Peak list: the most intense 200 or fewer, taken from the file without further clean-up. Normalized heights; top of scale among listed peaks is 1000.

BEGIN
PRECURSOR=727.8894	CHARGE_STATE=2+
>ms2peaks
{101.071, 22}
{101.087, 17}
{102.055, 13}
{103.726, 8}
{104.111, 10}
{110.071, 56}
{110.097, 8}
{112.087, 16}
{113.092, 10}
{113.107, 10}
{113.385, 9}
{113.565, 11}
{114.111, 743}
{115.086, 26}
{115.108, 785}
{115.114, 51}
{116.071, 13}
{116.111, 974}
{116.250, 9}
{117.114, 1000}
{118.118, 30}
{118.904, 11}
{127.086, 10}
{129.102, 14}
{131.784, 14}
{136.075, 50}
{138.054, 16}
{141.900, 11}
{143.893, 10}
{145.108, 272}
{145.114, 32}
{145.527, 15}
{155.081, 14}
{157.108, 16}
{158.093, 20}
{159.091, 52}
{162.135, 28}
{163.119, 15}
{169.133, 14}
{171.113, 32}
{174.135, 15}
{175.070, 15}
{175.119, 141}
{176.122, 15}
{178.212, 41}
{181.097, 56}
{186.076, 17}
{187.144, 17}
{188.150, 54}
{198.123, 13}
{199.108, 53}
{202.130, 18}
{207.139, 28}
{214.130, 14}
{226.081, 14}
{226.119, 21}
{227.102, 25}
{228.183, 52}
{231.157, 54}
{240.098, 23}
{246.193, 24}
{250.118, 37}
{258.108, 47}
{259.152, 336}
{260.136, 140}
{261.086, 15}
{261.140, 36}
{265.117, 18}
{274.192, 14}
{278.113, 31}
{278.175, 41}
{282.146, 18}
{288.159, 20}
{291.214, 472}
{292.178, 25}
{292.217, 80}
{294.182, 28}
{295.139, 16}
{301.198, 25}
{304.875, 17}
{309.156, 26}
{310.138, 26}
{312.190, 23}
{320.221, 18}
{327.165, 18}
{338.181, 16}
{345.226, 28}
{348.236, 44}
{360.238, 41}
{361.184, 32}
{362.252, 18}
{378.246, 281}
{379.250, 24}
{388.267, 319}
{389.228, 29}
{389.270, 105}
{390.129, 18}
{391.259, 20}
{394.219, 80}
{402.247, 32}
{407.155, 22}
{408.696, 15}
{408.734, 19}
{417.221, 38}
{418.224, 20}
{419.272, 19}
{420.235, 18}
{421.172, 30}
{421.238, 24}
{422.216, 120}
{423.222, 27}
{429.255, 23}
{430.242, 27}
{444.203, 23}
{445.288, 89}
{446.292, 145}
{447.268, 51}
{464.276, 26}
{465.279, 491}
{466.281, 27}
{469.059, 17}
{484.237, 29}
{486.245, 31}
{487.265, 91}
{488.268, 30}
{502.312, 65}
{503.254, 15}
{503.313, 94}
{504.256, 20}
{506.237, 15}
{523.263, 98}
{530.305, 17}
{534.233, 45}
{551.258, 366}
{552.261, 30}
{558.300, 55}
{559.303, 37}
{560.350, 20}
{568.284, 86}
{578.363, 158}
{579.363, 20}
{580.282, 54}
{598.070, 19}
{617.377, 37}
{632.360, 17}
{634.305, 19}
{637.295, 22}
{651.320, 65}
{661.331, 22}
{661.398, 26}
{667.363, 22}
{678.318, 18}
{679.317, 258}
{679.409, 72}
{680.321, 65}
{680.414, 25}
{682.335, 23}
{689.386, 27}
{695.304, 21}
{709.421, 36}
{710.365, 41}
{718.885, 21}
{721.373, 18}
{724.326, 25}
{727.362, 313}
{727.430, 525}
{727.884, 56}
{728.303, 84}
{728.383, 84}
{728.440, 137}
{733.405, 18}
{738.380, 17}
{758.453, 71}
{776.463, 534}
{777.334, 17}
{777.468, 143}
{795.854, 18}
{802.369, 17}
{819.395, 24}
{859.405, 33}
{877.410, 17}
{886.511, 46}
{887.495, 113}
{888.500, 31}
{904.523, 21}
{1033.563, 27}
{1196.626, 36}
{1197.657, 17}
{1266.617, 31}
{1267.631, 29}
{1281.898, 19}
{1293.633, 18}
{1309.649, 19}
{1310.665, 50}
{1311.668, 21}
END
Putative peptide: [iTRAQ4plex]-NYEQPTISSK[iTRAQ4plex] (firm, 99%)
PTMs: an iTRAQ 4-plex tag on the N-terminus and an iTRAQ 4-plex tag on K10 | Chemical formula: C58[13C]6H103N15[15N]2O21 | Calculated monoisotopic mass: 1453.7656 Da | Intensity explained: 63% | Backbone bonds with an ion: 9 of 9 | From protein: Spermatogenesis-associated protein 6 (Spata6, Q3U6K5) | Location: 205-214 | Organism: Mus musculus | Stretches of unproven order: none
Peak assignments: 291.214 (y1 +K[iTRAQ4plex]) | 378.246 (y2 +S) | 465.279 (y3 +S) | 578.363 (y4 +I) | 679.409 (y5 +T) | 776.463 (y6 +P) | 904.523 (y7 +Q) | 1033.563 (y8 +E) | 1196.626 (y9 +Y) | 259.152 (b1 +[iTRAQ4plex]-N) | 422.216 (b2 +Y) | 551.258 (b3 +E) | 679.317 (b4 +Q) | 877.410 (b6 +PT) | 360.238 (y2-18) | 447.268 (y3-18) | 560.350 (y4-18) | 661.398 (y5-18) | 758.453 (y6-18) | 886.511 (y7-18) | 887.495 (y7-17) | 534.233 (b3-17) | 859.405 (b6-18) | 231.157 (a1) | 394.219 (a2) | 523.263 (a3) | 651.320 (a4) | 718.885 (precursor-18^2) | 171.113 (internal PT-28) | 175.070 (internal SS) | 181.097 (internal PT-18) | 198.123 (internal QP-28) | 199.108 (internal PT) | 226.119 (internal QP) | 240.098 (internal EQ-18) | 258.108 (internal EQ) | 294.182 (internal PTI-18) | 309.156 (internal QPT-18) | 312.190 (internal PTI) | 327.165 (internal QPT) | 421.172 (internal YEQ) | 101.071 (imm(Q)) | 102.055 (imm(E)) | 136.075 (imm(Y)) | 145.108 (cleaved tag) | 114.111 (reporter) | 115.108 (reporter) | 115.114 (reporter) | 116.111 (reporter) | 117.114 (reporter) | 118.118 (reporter iso1) | 292.217 (y1 iso1) | 379.250 (y2 iso1) | 423.222 (b2 iso1) | 466.281 (y3 iso1) | 552.261 (b3 iso1) | 579.363 (y4 iso1) | 680.321 (b4 iso1) | 680.414 (y5 iso1) | 777.468 (y6 iso1) | 888.500 (y7-17 iso1)

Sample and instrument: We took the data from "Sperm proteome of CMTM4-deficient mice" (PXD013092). The material is from Mus musculus. Sample conditions: material: sperm; itraq mix: Cmtm4 knockout and wild type. The proteins underwent trypsin digestion. Spectrometer: Q Exactive.